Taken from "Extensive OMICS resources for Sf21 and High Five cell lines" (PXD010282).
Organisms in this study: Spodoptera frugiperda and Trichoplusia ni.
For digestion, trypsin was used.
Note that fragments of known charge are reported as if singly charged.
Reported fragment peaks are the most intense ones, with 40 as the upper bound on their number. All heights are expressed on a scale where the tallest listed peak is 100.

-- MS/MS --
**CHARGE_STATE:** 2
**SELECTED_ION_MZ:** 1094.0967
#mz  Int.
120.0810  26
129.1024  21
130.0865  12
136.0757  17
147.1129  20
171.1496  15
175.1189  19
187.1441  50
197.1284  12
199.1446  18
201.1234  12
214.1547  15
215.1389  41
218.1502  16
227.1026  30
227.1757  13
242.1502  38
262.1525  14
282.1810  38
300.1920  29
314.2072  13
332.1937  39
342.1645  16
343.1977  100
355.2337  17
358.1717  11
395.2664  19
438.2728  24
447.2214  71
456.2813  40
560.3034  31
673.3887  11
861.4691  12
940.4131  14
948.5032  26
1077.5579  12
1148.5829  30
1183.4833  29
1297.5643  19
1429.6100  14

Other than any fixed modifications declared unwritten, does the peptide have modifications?
Yes, it is modified: deamidation on N17.

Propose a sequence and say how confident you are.
TIQLLTQQLAESSTLLN[Deamidated]NAK
Estimated confidence: probable, 95%
Alternative assignments: TIQLLTQQLAESSTLLNN[Deamidated]AK [outside chance, 5%]
These differ only in where the modification sits.

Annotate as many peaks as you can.
343.1977 = b3 | 447.2214 = y4 | 187.1441 = a2 | 215.1389 = b2 | 456.2813 = b4 | 332.1937 = y3 | 242.1502 = internal IQ | 560.3034 = y5 | 1148.5829 = y11 | 948.5032 = y9 | 438.2728 = b4-H2O | 129.1024 = y1-H2O | 147.1129 = y1 | 355.2337 = internal IQL | 218.1502 = y2 | 214.1547 = internal IQ-CO | 227.1757 = internal LL | 201.1234 = y2-NH3 | 130.0865 = y1-NH3 | 861.4691 = y8 | 197.1284 = b2-H2O | 358.1717 = internal TQQ | 673.3887 = y6

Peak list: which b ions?
b2, b3 and b4.

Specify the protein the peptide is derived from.
type I protein arginine methyltransferase (LOC118273365, A0A9R0DAH3, Spodoptera frugiperda), residues 149 to 168 (not unique: other genes encoding it, 1).

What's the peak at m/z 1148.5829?
m/z 1148.5829, ion y11, the last 11 residues (AESSTLLNNAK), charge 1+.